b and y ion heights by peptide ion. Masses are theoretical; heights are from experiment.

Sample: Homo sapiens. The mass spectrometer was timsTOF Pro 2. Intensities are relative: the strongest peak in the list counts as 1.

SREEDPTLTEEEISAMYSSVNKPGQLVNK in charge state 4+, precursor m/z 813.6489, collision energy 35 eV
442.272   0.732 y8(2+)
473.308   0.288 y4
502.226   0.163 b4
515.246   0.490 b9(2+)
579.767   0.333 b10(2+)
617.253   0.268 b5
644.289   0.680 b11(2+)
708.810   0.634 b12(2+)
717.391   1.000 y13(2+)
782.911   0.484 y14(2+)
808.868   0.386 b14(2+)
815.353   0.523 b7
818.430   0.706 y15(2+)
861.946   0.386 y16(2+)
883.536   0.307 y8
918.488   0.386 y17(2+)
928.437   0.458 b8
983.009   0.778 y18(2+)
997.579   0.268 y9
1029.485   0.425 b9
1047.530   0.497 y19(2+)
1112.052   0.346 y20(2+)
1158.527   0.177 b10
1162.576   0.190 y21(2+)
1219.118   0.340 y22(2+)
1269.641   0.065 y23(2+)
1287.570   0.268 b11
1416.613   0.261 b12

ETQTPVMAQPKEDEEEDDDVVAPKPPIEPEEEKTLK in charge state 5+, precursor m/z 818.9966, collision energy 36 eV
231.098   0.272 b2
359.156   0.232 b3
361.245   0.400 y3
460.204   0.688 b4
487.264   0.544 y8(2+)
489.340   0.400 y4
551.785   0.896 y9(2+)
618.382   0.808 y5
670.829   0.464 b12(2+)
705.380   0.512 y12(2+)
747.425   0.736 y6
769.427   0.528 y13(2+)
787.365   0.376 b7
817.954   0.800 y14(2+)
853.472   0.768 y15(2+)
857.385   0.392 b15(2+)
858.403   0.376 b8
876.467   0.400 y7
903.006   1.000 y16(2+)
921.907   0.408 b16(2+)
952.541   0.472 y17(2+)
973.520   0.432 y8
979.420   0.456 b17(2+)
986.461   0.408 b9
1010.054   0.664 y18(2+)
1067.568   0.344 y19(2+)
1094.447   0.648 b19(2+)
1102.563   0.352 y9
1143.981   0.632 b20(2+)
1211.609   0.160 b11
1229.034   0.472 b22(2+)
1312.699   0.320 y11
1409.752   0.400 y12

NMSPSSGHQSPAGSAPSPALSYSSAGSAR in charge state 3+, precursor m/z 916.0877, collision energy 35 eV
461.247   0.718 y5
675.836   0.824 y14(2+)
698.799   0.788 b15(2+)
711.355   0.871 y15(2+)
747.326   0.929 b16(2+)
783.381   1.000 y17(2+)
798.374   0.365 y8
874.886   0.541 b19(2+)
998.490   0.753 y10
1043.501   0.294 y22(2+)